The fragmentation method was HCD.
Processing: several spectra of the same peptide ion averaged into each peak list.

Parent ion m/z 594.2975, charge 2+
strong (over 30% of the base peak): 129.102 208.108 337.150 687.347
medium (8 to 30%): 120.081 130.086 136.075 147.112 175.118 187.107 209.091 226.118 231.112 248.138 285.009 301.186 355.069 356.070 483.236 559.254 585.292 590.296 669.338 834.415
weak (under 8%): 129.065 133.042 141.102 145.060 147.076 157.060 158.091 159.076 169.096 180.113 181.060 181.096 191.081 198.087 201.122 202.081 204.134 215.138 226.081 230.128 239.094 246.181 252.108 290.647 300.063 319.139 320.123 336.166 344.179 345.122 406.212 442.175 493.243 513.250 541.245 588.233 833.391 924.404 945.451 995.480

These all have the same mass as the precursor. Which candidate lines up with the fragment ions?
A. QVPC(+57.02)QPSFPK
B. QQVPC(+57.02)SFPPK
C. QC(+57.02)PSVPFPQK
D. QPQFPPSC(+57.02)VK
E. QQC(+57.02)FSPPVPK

Option D.

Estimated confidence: 99%
Matched peaks:
m/z 687.35: y6
m/z 337.15: b3-NH3
m/z 208.11: b2-H2O
m/z 129.10: y1-H2O
m/z 590.30: y5
m/z 147.11: y1
m/z 120.08: imm. F
m/z 130.09: y1-NH3
m/z 585.29: precursor-H2O++
m/z 209.09: b2-NH3
m/z 483.24: b4-H2O
m/z 226.12: b2
m/z 834.42: y7
m/z 669.34: y6-H2O
m/z 541.25: internal-PPSC(+57.02)V
m/z 924.40: b8-H2O
m/z 133.04: imm. C(cam)
m/z 442.18: internal-PPSC(+57.02)
m/z 493.24: y4
m/z 246.18: y2
m/z 344.18: y6++
m/z 406.21: y3
m/z 336.17: b3-H2O
m/z 945.45: y8-NH3
m/z 345.12: internal-PSC(+57.02)